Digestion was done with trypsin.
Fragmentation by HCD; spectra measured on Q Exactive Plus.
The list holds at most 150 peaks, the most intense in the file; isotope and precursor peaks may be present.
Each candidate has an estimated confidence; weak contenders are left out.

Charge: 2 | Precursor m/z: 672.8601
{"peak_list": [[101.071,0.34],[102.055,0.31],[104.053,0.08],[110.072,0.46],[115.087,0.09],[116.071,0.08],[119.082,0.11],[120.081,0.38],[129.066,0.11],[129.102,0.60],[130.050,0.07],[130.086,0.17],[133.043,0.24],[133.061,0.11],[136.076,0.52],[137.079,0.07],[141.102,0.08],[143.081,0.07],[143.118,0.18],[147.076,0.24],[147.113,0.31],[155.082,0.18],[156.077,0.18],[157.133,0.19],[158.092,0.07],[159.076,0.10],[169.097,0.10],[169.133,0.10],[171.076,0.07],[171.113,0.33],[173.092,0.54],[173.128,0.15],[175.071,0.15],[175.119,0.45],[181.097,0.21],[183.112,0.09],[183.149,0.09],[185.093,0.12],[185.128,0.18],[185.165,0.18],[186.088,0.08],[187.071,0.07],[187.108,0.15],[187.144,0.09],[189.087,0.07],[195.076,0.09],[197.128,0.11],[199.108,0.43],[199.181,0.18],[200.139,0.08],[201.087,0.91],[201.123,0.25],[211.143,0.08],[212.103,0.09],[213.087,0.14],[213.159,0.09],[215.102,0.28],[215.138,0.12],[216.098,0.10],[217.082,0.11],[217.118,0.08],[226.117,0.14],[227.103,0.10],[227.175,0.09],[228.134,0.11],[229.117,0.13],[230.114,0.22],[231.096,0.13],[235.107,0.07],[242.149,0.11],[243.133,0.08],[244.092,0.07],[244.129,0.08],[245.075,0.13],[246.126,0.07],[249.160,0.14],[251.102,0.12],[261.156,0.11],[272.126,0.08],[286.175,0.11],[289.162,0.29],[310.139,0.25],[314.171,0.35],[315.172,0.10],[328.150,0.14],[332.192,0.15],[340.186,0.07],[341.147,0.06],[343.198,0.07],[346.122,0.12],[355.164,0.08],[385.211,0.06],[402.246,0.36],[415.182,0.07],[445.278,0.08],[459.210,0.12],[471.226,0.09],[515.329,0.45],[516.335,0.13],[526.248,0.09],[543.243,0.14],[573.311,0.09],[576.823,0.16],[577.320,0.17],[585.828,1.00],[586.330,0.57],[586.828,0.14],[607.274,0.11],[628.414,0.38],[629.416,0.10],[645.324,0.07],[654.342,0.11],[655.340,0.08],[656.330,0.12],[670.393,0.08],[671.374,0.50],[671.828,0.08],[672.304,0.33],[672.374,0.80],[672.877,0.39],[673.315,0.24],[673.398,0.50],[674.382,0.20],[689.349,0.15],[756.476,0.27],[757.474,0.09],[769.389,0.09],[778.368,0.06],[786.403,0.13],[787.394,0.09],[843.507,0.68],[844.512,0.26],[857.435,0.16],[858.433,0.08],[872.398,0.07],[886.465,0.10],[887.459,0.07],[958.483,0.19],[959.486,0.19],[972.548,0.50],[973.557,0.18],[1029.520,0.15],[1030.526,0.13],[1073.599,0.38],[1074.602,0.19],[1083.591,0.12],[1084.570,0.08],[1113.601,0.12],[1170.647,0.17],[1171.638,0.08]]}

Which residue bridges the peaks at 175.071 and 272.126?
With a residue mass of 97.053, proline (P) matches the gap of 97.055.

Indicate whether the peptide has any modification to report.
None to report.

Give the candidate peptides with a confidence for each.
* SSPTESQIIINR, probability 99%

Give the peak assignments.
175.119: y1
289.162: y2
402.246: y3
515.329: y4
628.414: y5
756.476: y6
843.507: y7
972.548: y8
1073.599: y9
1170.647: y10
585.828: y10++
175.071: b2
272.126: b3
158.092: y1-NH3
576.823: y10-H2O++
577.320: y10-NH3++
355.164: b4-H2O
147.076: a2
244.129: a3
310.139: PTE-H2O internal
328.150: PTE internal
415.182: SPTE internal
543.243: PTESQ internal
656.330: PTESQI internal
101.071: Q immonium
102.055: E immonium
516.335: y4 iso1
586.330: y10++ iso1
586.828: y10++ iso2
629.416: y5 iso1
757.474: y6 iso1
844.512: y7 iso1
973.557: y8 iso1
1074.602: y9 iso1

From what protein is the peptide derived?
Ubiquitin-conjugating enzyme E2-28.4 kDa (GL50803_006524, A8BE21, Giardia intestinalis), residues 8 to 19.

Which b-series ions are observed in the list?
b2 and b3.

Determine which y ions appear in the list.
y1, y2, y3, y4, y5, y6, y7, y8, y9 and y10.

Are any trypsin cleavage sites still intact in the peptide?
No missed sites.